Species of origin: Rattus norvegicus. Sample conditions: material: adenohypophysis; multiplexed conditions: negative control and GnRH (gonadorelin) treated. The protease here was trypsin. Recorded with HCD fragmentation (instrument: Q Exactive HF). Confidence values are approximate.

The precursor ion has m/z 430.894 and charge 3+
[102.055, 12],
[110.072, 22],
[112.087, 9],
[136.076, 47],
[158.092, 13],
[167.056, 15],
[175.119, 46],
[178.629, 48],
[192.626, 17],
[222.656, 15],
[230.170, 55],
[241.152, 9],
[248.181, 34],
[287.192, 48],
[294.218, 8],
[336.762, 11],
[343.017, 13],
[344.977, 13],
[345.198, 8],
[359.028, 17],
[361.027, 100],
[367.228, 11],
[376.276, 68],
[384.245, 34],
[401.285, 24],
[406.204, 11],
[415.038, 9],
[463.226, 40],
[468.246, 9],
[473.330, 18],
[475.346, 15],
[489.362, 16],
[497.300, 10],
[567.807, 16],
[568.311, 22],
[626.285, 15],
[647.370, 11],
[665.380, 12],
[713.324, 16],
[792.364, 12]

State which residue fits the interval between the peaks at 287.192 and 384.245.
With a residue mass of 97.053, proline (P) matches the gap of 97.053.

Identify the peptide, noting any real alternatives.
{"[TMT6plex]-GPPPSYGGSSR": "near certain"}

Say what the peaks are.
112.087 is immonium R-NH3 | 136.076 is immonium Y | 158.092 is y(1)-NH3 | 175.119 is y(1) | 230.170 is cleaved tag | 287.192 is b(1) | 384.245 is b(2) | 406.204 is y(4) | 463.226 is y(5) | 626.285 is y(6) | 647.370 is b(5)-H2O | 665.380 is b(5) | 713.324 is y(7) | 792.364 is y(8)-H2O

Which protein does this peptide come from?
RNA-binding motif protein, X chromosome (Rbmx, Q4V898), residues 299 to 309; it is shared, with other genes numbering 3.

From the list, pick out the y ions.
y1, y4, y5, y6 and y7.